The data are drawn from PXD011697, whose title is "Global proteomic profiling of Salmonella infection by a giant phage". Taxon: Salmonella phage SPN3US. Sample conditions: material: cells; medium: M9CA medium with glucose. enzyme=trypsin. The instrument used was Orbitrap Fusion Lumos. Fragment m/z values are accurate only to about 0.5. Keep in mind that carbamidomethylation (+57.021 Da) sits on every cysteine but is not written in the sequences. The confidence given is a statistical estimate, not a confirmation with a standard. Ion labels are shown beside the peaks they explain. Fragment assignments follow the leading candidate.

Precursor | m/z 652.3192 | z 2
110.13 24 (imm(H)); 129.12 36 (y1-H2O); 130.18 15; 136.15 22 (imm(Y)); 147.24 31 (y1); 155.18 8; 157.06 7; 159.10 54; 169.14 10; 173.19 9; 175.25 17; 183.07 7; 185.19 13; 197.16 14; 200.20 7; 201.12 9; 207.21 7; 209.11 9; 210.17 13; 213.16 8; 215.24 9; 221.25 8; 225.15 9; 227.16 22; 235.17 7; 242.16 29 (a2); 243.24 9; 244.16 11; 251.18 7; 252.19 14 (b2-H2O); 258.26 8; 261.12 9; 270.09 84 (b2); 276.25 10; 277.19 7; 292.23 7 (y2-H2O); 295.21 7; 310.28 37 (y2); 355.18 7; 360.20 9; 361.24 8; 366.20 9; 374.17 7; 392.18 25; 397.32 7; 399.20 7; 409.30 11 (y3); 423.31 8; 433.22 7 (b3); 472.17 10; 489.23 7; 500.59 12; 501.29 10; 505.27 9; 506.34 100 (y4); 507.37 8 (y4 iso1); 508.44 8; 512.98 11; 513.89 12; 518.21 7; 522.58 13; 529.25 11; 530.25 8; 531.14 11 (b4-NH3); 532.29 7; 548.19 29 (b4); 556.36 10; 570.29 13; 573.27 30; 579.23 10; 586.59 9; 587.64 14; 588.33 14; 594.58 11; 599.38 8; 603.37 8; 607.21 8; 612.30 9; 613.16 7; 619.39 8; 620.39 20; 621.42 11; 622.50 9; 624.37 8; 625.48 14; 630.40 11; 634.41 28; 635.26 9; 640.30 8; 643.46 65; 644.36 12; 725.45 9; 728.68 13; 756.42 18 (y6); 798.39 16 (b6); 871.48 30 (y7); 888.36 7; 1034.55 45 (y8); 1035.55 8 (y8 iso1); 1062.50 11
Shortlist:
- [Delta:H(2)C(2)]-DQYDLHPVYK (confidence 0.70)